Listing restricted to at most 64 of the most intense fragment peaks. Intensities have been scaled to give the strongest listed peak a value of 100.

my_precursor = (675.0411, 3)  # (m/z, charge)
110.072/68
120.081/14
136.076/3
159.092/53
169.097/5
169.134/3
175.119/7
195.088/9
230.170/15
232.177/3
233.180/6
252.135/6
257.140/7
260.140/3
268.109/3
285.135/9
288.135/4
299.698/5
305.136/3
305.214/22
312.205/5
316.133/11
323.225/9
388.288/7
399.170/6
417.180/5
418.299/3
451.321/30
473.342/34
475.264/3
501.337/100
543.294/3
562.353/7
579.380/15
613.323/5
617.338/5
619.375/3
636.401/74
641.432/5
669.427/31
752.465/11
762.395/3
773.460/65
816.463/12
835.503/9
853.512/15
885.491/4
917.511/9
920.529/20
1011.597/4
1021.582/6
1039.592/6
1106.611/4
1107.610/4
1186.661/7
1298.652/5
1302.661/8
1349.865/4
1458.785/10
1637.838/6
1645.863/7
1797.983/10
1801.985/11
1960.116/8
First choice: (tmtpro)-PVPAM(ox)TWFHGQK(tmtpro)
Estimated probability: 99%
Next best: none in contention
Modified residues: a TMTpro tag on the N-terminus, oxidation on M5 and a TMTpro tag on K12; Elemental formula: C82[13C]14H145N19[15N]4O22S; Theoretical neutral mass: 2022.1006 Da; Mass error: +0.4 ppm; Matched intensity: 78%; Bond coverage: 9 of 11; Species: Homo sapiens
Assignments: 110.072 immonium H, 120.081 immonium F, 159.092 immonium W, 169.097 internal PA, 195.088 internal HG, 257.140 internal FH-CO, 260.140 internal TW-CO, 285.135 internal FH, 288.135 internal TW, 305.214 intact tag, 316.133 internal PAM(ox), 417.180 internal PAM(ox)T, 451.321 y1, 473.342 a2, 501.337 b2, 562.353 y2-NH3, 579.380 y2, 619.375 y3-NH3, 636.401 y3, 641.432 a4, 669.427 b4, 752.465 b5-CH4SO, 773.460 y4, 816.463 b5, 853.512 b6-CH4SO, 917.511 b6, 920.529 y5, 1039.592 b7-CH4SO, 1106.611 y6, 1107.610 y6 iso1, 1186.661 b8-CH4SO, 1458.785 y10-CH4SO

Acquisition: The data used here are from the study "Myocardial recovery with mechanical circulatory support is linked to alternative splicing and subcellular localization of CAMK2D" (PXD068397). Species sampled: Homo sapiens. The protease used was trypsin. The mass spectrometer used for acquisition was Q Exactive HF-X. Charge deconvolution was applied to those fragments whose charge was readable.